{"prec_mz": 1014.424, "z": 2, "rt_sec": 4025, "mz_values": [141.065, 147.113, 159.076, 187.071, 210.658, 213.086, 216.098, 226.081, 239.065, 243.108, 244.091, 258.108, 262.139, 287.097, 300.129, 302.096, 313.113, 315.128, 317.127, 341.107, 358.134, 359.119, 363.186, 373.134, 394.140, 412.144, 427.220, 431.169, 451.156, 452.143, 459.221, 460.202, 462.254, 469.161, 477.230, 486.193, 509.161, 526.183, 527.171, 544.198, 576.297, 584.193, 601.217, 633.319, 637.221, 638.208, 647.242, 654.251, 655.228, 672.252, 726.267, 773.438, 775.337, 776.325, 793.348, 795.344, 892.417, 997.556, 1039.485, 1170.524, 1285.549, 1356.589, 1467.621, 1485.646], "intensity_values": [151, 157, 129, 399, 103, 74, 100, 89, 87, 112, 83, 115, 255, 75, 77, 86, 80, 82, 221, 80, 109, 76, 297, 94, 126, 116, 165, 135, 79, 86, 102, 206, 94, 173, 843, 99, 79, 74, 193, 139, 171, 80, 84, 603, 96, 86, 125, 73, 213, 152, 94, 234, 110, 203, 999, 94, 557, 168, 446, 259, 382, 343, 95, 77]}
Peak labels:
- 147.11: y1
- 262.14: y2
- 363.19: y3
- 477.23: y4
- 576.30: y5
- 633.32: y6
- 793.35: y7
- 892.42: y8
- 1039.49: y9
- 1170.52: y10
- 1285.55: y11
- 1356.59: y12
- 187.07: b2
- 258.11: b3
- 373.13: b4
- 544.20: b6
- 672.25: b7
- 459.22: y4-H2O
- 460.20: y4-NH3
- 775.34: y7-H2O
- 776.33: y7-NH3
- 1467.62: y13-NH3
- 412.14: b5-H2O
- 526.18: b6-H2O
- 527.17: b6-NH3
- 654.25: b7-H2O
- 655.23: b7-NH3
- 726.27: b8-NH3
- 159.08: a2
- 216.10: int(NT)
- 243.11: int(NQ)
- 244.09: int(AN(deam)G)
- 287.10: int(N(deam)GN)
- 300.13: int(GNQ)
- 302.10: int(DAN(deam))
- 315.13: int(QAD)
- 317.13: int(VC(cam)G)
- 358.13: int(AN(deam)GN)
- 359.12: int(DAN(deam)G)
- 394.14: int(DMF)
- 431.17: int(C(cam)GVN)
Putative peptide: ADAN(deam)GNQADMFVC(cam)GVNTDK, probability 0.99
Monoisotopic mass: 2026.8361 Da; Backbone bonds with an ion: 16 of 18; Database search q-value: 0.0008; Neutral mass: 2026.833 Da; Residues the ladder does not order: A1-D2, G5-N6

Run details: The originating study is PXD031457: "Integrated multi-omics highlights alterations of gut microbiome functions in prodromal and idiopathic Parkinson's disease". The peptides come from proteins digested with trypsin. Analysis was carried out on Q Exactive HF.